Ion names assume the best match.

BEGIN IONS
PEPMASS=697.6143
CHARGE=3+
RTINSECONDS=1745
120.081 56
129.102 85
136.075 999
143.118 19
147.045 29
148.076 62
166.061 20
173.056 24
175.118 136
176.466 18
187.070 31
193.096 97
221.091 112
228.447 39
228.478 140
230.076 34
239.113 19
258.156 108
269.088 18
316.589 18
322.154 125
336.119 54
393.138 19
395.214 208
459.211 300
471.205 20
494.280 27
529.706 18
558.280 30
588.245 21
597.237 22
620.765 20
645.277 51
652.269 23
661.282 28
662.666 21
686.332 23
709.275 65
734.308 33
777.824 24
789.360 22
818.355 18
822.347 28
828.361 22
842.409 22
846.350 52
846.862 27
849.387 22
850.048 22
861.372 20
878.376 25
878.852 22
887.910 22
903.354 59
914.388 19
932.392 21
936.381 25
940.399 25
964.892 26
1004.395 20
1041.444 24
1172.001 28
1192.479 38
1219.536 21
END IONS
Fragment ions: 175.118 = y1 +R; 322.154 = y2 +M[Oxidation]; 459.211 = y3 +H; 558.280 = y4 +V; 709.275 = y5 +C[Trioxidation]; 903.354 = y7 +GH; 1004.395 = y8 +T; 1192.479 = y10 +ST; 734.308 = y12++ +FQ; 777.824 = y13++ +S; 221.091 = b2 +YG; 336.119 = b3 +D; 393.138 = b4 +G; 258.156 = y2-CH4SO; 395.214 = y3-CH4SO; 494.280 = y4-CH4SO; 645.277 = y5-CH4SO; 940.399 = y8-CH4SO; 1041.444 = y9-CH4SO; 193.096 = a2; 173.056 = internal-GD; 230.076 = internal-GDG; 120.081 = Imm-F; 136.075 = Imm-Y
Top hit: YGDGGSSFQSTTGHC[Trioxidation]VHM[Oxidation]R
Conf.: highly likely
Share of listed intensity explained: 70%
Backbone bonds with an ion: 13 of 18
Protein: Heterogeneous nuclear ribonucleoprotein H2 (HNRNPH2, P55795)
Protein positions: 276-294
Taxon: Homo sapiens
Measured neutral mass: 2089.821 Da

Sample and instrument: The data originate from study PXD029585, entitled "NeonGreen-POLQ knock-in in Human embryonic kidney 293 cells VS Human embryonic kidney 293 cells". Source organism: Homo sapiens. Sample details: strain: HEK-293T; material: nuclear extract; extract: mNeonGreen-Trap immunoprecipitation. The proteins were cleaved with trypsin. How were the spectra acquired? On Orbitrap Exploris 480, using HCD.